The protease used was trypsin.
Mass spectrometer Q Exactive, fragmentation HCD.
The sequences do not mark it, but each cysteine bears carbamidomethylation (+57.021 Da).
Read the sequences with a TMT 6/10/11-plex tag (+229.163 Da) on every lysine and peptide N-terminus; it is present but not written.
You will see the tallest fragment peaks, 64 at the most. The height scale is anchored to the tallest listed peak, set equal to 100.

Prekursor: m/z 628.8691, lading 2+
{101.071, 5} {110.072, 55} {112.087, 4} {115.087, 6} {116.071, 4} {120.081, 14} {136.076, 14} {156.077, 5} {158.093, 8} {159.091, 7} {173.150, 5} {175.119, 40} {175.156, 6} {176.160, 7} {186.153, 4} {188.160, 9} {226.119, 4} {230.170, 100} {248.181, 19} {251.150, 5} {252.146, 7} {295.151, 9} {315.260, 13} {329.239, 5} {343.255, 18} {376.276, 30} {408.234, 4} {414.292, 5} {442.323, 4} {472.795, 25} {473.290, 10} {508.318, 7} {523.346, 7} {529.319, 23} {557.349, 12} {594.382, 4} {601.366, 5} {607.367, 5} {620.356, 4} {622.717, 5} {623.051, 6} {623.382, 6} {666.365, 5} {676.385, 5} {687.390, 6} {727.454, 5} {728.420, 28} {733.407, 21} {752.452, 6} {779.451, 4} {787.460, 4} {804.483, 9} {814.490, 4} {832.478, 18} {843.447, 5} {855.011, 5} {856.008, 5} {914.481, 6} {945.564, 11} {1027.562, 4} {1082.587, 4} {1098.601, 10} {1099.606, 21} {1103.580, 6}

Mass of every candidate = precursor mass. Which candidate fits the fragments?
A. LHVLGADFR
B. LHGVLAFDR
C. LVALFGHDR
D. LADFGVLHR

Answer: D

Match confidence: very strong
Peak annotations: 175.119 [y1+], 728.420 [y6+], 843.447 [y7+], 914.481 [y8+], 343.255 [b1+], 414.292 [b2+], 529.319 [b3+], 676.385 [b4+], 733.407 [b5+], 832.478 [b6+], 945.564 [b7+], 158.093 [y1-NH3+], 295.151 [y2-NH3+], 408.234 [y3-NH3+], 315.260 [a1+], 804.483 [a6+], 620.356 [p-NH3++], 110.072 [H immonium], 112.087 [R-NH3 immonium], 120.081 [F immonium], 230.170 [tag ion]